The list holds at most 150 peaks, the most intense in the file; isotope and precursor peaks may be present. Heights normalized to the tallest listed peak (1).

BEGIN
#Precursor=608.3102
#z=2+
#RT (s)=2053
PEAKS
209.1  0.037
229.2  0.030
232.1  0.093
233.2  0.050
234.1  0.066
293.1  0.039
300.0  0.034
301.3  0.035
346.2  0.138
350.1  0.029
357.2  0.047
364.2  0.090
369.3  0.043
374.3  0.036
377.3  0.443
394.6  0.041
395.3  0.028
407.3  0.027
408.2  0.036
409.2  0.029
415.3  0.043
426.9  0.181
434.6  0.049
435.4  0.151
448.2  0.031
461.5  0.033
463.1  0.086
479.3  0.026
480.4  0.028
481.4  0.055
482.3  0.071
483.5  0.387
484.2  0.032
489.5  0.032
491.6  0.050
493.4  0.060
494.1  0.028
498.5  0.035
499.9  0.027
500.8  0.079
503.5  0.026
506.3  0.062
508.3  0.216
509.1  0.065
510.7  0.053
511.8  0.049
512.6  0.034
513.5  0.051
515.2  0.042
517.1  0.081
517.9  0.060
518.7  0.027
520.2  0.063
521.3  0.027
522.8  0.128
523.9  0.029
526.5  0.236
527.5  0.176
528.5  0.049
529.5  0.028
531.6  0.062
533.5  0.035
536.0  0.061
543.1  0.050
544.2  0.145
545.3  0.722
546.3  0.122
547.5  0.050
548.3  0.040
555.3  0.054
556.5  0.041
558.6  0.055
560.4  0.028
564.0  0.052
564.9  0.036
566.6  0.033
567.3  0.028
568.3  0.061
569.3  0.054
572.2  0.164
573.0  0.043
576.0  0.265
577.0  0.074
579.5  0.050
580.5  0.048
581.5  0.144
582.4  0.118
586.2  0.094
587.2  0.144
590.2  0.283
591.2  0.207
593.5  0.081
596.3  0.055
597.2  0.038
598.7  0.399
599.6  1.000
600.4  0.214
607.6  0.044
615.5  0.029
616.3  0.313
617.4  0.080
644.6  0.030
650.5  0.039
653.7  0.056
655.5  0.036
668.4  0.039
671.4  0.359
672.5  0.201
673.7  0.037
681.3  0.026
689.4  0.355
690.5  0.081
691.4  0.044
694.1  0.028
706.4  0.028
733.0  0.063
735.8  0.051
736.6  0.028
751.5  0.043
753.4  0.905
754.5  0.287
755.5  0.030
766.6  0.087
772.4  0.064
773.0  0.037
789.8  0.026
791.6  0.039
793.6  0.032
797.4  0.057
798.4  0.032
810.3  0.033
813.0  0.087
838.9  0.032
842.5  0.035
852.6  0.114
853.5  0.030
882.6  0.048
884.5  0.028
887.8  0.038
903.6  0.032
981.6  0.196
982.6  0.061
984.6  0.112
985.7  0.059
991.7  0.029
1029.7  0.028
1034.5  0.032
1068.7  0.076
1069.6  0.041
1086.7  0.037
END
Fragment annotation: y2 +GR 232.1; y4 +SE 448.2; y5 +P 545.3; y6 +A 616.3; y7 +H 753.4; y7++ 377.3; y8 +V 852.6; y8++ 426.9; y9++ +L 483.5; b3 +YSL 364.2; b6 +VHA 671.4; b9 +PSE 984.6; b3-H2O 346.2; a4 435.4; prec-H2O++ 599.6; y5 isotope 546.3; y6 isotope 617.4; b6 isotope 672.5; y7 isotope 754.5; y8 isotope 853.5; b9 isotope 985.7
Ranked matches:
1. YSLVHAPSEGR (confidence 0.99)
Modifications: none; Chemical formula: C53H82N16O17; Calculated monoisotopic mass: 1214.6044 Da; Share of listed intensity explained: 41%; Cleavages seen: 7 of 10; Residues whose order the peaks leave open: Y1-S2, S8-E9, G10-R11

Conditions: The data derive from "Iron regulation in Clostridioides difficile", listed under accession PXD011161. The sample derives from Clostridioides difficile 050-P50-2011. Cells lysed by sonication in urea/thiourea/CHAPS buffer, acetone precipitation, SDS-PAGE with lanes cut into 10 slices, in-gel trypsin digestion; nanoLC (self-packed C18, 80 min acetic acid/acetonitrile gradient) on an Orbitrap Elite. Experimental condition: material: cells (cytoplasmic proteome); genotype: wild type; treatment: high iron; dose: 15 µM iron; time: exponential growth phase; medium: Clostridium difficile minimal medium (CDMM). The proteins underwent trypsin digestion. Spectra were recorded on LTQ Orbitrap Elite using CID fragmentation. Fragment m/z values are accurate only to about 0.5.